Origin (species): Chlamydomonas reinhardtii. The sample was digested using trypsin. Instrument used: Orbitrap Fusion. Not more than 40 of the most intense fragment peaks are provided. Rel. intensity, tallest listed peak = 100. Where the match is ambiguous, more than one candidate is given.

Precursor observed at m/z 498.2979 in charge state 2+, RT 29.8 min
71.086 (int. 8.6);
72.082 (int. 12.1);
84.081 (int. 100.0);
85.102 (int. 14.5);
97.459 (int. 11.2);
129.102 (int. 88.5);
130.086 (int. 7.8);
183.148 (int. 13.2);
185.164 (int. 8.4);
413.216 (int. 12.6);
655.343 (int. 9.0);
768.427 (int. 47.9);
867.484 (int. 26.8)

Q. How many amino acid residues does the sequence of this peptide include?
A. 8 residues long.

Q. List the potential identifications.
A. KVLELHEK
Match probability: 99%
Alternative assignments: n/a

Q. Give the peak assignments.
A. 72.082 -> imm(V) | 84.081 -> imm(K-NH3) | 129.102 -> y1-H2O | 130.086 -> y1-NH3 | 413.216 -> y3 | 655.343 -> y5 | 768.427 -> y6 | 867.484 -> y7

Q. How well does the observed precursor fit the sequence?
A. The expected m/z is 498.2978, making the error +0.1 ppm.